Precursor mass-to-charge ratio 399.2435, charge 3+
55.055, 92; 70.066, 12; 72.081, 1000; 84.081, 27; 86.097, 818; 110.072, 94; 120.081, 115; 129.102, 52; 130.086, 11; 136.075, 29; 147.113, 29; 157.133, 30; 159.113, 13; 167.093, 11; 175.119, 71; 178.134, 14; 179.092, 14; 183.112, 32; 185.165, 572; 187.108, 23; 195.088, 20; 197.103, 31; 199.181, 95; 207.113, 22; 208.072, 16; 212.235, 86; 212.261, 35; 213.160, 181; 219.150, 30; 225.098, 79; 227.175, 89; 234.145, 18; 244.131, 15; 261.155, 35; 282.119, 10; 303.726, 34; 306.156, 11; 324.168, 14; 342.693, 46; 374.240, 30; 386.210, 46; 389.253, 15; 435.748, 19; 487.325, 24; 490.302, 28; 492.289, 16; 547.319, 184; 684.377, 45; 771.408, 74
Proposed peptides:
#1 VLLVSHGTTIR (99%)
Molecular formula: C53H94N16O15; Monoisotopic mass: 1194.7085 Da; Mass error: +0.2 ppm; Cleavages seen: 8 of 10; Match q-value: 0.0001; Neutral mass: 1194.709 Da; Order not fixed by the main ion series: V1-L2, T9-I10
Ion assignments:
m/z 72.081: imm V
m/z 86.097: imm L/I
m/z 185.165: a2
m/z 547.319: y5
m/z 213.160: b2
m/z 199.181: internal LL-28
m/z 110.072: imm H
m/z 227.175: internal LL
m/z 225.098: internal SH
m/z 771.408: y7
m/z 175.119: y1
m/z 342.693: y6^2
m/z 386.210: y7^2
m/z 684.377: y6
m/z 197.103: internal SH-28
m/z 490.302: y4
m/z 187.108: internal VS
m/z 195.088: internal HG
m/z 435.748: y8^2
m/z 492.289: y9^2
m/z 389.253: y3
m/z 324.168: internal VSH
m/z 159.113: internal VS-28
m/z 167.093: internal HG-28
m/z 306.156: internal VSH-18
m/z 282.119: internal SHG

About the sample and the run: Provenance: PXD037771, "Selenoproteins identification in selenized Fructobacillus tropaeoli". Sample organism: Fructobacillus tropaeoli. Cell-free extract separated by SEC (Superdex 200) with ICP-MS detection of Se; main peak collected, reduced (DTT), alkylated (iodoacetamide), trypsin digested on filter; nanoLC C18 90 min gradient, Q Exactive HF MS/MS. The peptides come from proteins digested with trypsin. How were the spectra acquired? On Q Exactive HF, using HCD.